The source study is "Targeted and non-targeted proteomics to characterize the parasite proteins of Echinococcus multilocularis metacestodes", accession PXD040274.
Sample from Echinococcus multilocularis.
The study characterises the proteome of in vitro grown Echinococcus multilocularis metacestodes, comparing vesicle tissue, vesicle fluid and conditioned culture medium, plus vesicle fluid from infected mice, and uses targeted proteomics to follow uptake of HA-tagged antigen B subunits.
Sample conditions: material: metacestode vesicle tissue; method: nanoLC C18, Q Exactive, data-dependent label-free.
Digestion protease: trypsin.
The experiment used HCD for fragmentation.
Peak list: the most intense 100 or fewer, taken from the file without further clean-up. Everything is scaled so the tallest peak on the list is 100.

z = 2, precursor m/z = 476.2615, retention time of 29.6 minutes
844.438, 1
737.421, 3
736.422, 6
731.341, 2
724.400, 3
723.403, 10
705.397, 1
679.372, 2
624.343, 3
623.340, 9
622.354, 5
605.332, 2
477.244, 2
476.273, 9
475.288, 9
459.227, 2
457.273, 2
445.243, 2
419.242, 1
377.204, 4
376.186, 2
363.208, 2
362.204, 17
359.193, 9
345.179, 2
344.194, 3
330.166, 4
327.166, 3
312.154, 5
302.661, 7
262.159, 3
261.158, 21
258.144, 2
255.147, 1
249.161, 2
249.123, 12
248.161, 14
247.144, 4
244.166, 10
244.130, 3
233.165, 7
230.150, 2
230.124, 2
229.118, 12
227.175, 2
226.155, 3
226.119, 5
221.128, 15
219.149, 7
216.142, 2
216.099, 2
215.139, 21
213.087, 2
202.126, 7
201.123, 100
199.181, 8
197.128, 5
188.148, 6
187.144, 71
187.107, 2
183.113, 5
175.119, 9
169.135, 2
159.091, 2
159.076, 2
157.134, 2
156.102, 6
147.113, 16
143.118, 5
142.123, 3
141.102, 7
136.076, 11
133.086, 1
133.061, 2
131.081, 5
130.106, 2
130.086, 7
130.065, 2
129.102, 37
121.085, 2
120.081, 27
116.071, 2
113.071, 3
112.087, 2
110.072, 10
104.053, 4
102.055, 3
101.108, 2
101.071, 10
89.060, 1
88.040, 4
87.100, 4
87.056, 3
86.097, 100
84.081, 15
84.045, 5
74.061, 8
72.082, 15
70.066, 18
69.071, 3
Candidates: {"DITFLTNK": "99%"}
Mods: none | Elemental formula: C43H70N10O14 | Precursor error: +1.2 ppm | Neutral mass: 950.508 Da | Residues the ladder does not order: D1-I2, F4-L5
Matched peaks: 147.11 [y1]; 261.16 [y2]; 362.20 [y3]; 622.35 [y5]; 723.40 [y6]; 229.12 [b2]; 330.17 [b3]; 129.10 [y1-H2O]; 130.09 [y1-NH3]; 244.13 [y2-NH3]; 344.19 [y3-H2O]; 345.18 [y3-NH3]; 457.27 [y4-H2O]; 605.33 [y5-NH3]; 705.40 [y6-H2O]; 312.15 [b3-H2O]; 459.23 [b4-H2O]; 88.04 [a1]; 201.12 [a2]; 187.14 [internal IT-CO]; 197.13 [internal IT-H2O]; 215.14 [internal IT]; 216.10 [internal TN]; 221.13 [internal TF-CO]; 249.12 [internal TF]; 475.29 [internal ITFL]; 74.06 [imm. T]; 84.08 [imm. K-NH3]; 86.10 [imm. L/I]; 87.06 [imm. N]; 101.11 [imm. K]; 120.08 [imm. F]; 87.10 [imm. L/I+i]; 121.09 [imm. F+i]; 130.11 [y1-H2O+i]; 188.15 [internal IT-CO+i]; 202.13 [a2+i]; 216.14 [internal IT+i]; 262.16 [y2+i]; 363.21 [y3+i]; 724.40 [y6+i]